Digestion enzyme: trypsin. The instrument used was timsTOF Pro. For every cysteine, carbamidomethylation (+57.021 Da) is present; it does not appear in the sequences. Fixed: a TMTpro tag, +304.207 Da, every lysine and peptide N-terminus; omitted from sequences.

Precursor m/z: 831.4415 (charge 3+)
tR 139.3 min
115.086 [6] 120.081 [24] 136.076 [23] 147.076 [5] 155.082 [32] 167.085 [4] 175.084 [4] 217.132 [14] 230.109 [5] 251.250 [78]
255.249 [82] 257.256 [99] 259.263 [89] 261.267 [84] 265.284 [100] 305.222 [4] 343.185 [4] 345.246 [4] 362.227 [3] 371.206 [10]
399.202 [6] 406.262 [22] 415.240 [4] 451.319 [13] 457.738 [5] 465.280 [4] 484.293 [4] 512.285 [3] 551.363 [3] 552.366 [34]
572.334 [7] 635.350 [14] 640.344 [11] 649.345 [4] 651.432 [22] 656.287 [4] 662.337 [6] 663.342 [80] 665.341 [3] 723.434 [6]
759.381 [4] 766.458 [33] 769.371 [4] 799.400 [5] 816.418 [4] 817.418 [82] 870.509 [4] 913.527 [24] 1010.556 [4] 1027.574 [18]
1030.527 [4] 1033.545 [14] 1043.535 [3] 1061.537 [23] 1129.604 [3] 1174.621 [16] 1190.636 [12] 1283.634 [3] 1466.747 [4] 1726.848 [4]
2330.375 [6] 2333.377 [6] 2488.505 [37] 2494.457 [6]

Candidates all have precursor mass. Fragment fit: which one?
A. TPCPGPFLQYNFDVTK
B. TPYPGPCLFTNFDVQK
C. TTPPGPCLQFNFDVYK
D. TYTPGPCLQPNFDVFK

The answer is A, TPCPGPFLQYNFDVTK. Totals of matched b and y ions: 13 for A, 3 for B, 2 for C and 2 for D.

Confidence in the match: very high, 99%
Assignments:
ion	m/z
y1	451.32
y2	552.37
y3	651.43
y4	766.46
y5	913.53
y6	1027.57
y7	1190.64
b1	406.26
b3	663.34
b5	817.42
b7	1061.54
b8	1174.62
b12	1726.85
y6-NH3	1010.56
b5-H2O	799.40
b7-H2O	1043.54
a3	635.35
a7	1033.55
internal PGPF	399.20
internal PGPFL	512.29
internal PGPFLQ	640.34
internal PCPGPF	656.29
F immonium	120.08
Y immonium	136.08